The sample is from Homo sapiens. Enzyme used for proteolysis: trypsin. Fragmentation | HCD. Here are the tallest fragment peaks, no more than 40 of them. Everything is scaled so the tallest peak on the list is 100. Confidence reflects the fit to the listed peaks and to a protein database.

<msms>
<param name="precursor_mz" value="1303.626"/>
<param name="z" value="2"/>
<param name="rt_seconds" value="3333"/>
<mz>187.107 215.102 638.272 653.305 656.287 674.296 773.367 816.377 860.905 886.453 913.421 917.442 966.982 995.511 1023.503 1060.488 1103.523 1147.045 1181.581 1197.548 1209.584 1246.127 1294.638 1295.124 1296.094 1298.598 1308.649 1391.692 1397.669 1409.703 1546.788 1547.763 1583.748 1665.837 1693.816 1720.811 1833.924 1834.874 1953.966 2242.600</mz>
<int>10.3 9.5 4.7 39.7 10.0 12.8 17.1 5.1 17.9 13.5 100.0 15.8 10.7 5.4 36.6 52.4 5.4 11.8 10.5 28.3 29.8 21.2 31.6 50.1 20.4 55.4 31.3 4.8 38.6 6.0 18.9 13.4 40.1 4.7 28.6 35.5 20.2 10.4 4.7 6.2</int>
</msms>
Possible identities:
  DVVSGSEVLHWVTHFPYPMYSR | confident
Modifications: none
Explained intensity: 90%
Protein match: StAR-related lipid transfer protein 7, mitochondrial (STARD7, Q9NQZ5)
Residues: 205-226
Organism: Homo sapiens
Observed mass: 2605.237 Da
What each peak is: 187.107 a2; 215.102 b2; 653.305 y5; 656.287 b7-H2O; 674.296 b7; 773.367 b8; 816.377 y6; 860.905 y13++; 886.453 b9; 913.421 y7; 917.442 y14++; 966.982 y15++; 995.511 a10; 1023.503 b10; 1060.488 y8; 1103.523 y18++; 1147.045 y19++; 1197.548 y9; 1209.584 b11; 1246.127 y21++; 1294.638 precursor-H2O++; 1295.124 precursor-NH3++; 1298.598 y10; 1308.649 b12; 1391.692 b13-H2O; 1397.669 y11; 1409.703 b13; 1546.788 b14; 1583.748 y12; 1665.837 a15; 1693.816 b15; 1720.811 y13; 1953.966 b17